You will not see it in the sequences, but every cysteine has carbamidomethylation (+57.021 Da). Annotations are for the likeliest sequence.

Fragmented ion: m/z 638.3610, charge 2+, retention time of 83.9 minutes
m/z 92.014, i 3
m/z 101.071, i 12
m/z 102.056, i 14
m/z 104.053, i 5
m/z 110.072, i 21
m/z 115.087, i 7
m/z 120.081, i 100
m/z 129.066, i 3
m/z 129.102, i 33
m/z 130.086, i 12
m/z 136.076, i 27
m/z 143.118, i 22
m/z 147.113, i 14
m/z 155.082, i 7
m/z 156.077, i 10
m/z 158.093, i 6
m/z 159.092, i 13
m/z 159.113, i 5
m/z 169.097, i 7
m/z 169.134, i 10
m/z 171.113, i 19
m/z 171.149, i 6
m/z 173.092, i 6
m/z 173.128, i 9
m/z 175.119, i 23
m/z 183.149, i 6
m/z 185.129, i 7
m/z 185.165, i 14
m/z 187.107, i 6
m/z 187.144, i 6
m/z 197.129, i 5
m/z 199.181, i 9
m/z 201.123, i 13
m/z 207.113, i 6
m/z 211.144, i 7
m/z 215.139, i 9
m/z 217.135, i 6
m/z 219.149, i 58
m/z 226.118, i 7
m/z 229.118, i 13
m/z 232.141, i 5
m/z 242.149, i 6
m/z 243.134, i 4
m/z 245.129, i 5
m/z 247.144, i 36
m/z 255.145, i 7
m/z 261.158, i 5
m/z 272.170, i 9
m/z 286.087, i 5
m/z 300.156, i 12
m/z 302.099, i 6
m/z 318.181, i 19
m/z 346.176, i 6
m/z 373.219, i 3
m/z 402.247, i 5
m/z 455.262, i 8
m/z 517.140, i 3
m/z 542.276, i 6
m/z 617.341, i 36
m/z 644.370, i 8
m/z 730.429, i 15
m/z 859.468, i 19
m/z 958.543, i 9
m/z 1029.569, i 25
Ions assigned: 102.056 (imm. E), 120.081 (imm. F), 143.118 (int(VA-CO)), 158.093 (y1-NH3), 171.113 (int(VA)), 175.119 (y1), 183.149 (int(IP-CO)), 201.123 (int(VE-CO)), 211.144 (int(IP)), 215.139 (int(EI-CO)), 217.135 (int(PF-CO)), 219.149 (a2), 229.118 (int(VE)), 243.134 (int(EI)), 245.129 (int(PF)), 247.144 (b2), 255.145 (y2-NH3), 272.170 (y2), 300.156 (int(AVE)), 318.181 (b3), 346.176 (int(PFT)), 373.219 (y3), 617.341 (y5), 730.429 (y6), 859.468 (y7), 958.543 (y8), 1029.569 (y9)
Best match: FVAVEIPFTPR
Posterior probability: 0.99
Formula: C62H94N14O15
Calculated monoisotopic mass: 1274.7023 Da
Share of listed intensity explained: 60%
Backbone bonds with an ion: 8 of 10
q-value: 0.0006
Protein: Clp protease ATP binding subunit (clpC, G9FI96)
Location: 73-83
Protein's organism: Phaeocystis antarctica
Neutral mass: 1274.707 Da
Specificity: one end was not made by the enzyme
Order taken from the database: F1-V2, P7-F8

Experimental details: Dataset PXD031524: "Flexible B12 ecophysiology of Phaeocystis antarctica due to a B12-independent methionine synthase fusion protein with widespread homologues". The specimen is from Phaeocystis antarctica. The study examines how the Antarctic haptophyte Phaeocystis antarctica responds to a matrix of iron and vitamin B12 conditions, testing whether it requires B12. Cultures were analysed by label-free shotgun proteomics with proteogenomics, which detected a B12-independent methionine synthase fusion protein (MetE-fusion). The peptides result from digestion with trypsin. Instrument = Q Exactive.